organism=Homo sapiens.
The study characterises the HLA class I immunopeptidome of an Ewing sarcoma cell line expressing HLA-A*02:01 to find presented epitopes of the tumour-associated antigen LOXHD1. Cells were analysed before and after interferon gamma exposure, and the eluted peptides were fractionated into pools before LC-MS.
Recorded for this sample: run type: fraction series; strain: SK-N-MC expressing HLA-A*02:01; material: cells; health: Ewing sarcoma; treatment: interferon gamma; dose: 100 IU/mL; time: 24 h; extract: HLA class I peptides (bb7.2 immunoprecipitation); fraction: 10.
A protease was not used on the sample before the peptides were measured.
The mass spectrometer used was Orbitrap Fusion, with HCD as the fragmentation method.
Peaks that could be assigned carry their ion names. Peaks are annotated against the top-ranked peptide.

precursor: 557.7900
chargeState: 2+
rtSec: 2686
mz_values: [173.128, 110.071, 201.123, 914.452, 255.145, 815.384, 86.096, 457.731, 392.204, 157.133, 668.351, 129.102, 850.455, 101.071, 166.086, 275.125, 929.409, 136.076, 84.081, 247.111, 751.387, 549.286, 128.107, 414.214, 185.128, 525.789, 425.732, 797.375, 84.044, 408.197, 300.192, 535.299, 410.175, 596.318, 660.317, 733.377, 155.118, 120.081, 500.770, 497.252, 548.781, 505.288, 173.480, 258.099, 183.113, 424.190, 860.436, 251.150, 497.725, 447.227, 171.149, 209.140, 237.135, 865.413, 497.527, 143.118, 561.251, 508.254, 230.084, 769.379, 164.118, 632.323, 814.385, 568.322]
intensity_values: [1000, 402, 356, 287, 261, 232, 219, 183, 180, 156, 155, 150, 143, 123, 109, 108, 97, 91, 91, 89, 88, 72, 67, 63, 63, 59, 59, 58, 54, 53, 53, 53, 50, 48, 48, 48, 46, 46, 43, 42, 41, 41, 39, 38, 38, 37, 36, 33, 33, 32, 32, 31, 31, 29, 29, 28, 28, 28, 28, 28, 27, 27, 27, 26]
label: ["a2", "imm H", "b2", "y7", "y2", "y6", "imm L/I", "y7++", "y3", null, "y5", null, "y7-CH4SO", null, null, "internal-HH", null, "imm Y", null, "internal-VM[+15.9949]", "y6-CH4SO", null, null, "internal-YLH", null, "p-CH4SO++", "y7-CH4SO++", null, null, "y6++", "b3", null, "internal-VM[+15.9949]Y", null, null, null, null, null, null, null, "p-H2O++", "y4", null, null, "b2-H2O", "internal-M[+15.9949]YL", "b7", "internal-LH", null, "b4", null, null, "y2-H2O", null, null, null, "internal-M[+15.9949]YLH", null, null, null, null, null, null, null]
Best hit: TVVM[+15.9949]YLHHV, probability 99%
Modifications: oxidation on M4
Formula: C51H79N13O13S
Theoretical neutral mass: 1113.5641 Da
Error: +1.2 ppm
Share of listed intensity explained: 70%
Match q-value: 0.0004
Source protein: Homocysteine-responsive endoplasmic reticulum-resident ubiquitin-like domain member 1 protein (HERPUD1, Q15011)
Measured neutral mass: 1113.565 Da
Residues the ladder does not order: T1-V2, H8-V9